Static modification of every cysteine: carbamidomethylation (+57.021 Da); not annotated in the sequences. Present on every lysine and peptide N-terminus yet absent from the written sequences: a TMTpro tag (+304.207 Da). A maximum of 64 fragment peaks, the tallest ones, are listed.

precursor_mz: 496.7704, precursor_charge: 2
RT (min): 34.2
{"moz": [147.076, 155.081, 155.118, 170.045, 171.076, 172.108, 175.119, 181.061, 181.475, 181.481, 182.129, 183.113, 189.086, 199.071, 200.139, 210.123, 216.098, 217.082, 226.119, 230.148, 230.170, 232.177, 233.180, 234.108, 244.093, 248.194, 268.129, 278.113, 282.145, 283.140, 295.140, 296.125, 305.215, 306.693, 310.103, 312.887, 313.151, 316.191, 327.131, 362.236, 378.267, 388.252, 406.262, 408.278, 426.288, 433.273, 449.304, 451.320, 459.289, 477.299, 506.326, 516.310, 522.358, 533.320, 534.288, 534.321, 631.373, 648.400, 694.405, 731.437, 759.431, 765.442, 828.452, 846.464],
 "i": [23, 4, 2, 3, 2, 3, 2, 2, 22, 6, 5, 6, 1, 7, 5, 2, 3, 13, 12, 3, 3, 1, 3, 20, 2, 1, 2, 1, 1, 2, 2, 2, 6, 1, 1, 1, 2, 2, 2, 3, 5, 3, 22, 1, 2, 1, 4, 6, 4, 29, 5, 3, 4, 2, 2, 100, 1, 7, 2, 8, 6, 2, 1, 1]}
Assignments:
147.076 y1
234.108 y2
406.262 b1
477.299 b2
534.321 b3
631.373 b4
759.431 b5
846.464 b6
216.098 y2-18
217.082 y2-17
459.289 b2-18
516.310 b3-18
828.452 b6-18
378.267 a1
449.304 a2
506.326 a3
731.437 a5
155.081 int(GP)
226.119 int(PQ)
283.140 int(GPQ)
295.140 int(PQS-18)
313.151 int(PQS)
305.215 whole tag
Best candidate: TAGPQSQ (confidence 99%)
Calculated monoisotopic mass: 991.5259 Da
Intensity explained: 68%
Cleavages seen: 6 of 6
Precursor neutral mass: 991.526 Da
Peptide ends: one end was not made by the enzyme
Order taken from the database: none

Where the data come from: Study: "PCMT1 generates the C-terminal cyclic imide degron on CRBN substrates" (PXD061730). The study covers Homo sapiens and Mus musculus. Recorded for this sample: run type: fraction series; material: hippocampus; tmt channels: wild type and Crbn knockout mice (4 each); fraction: 14. The protease here was trypsin. Precursors were fragmented using HCD; instrument: Orbitrap Eclipse.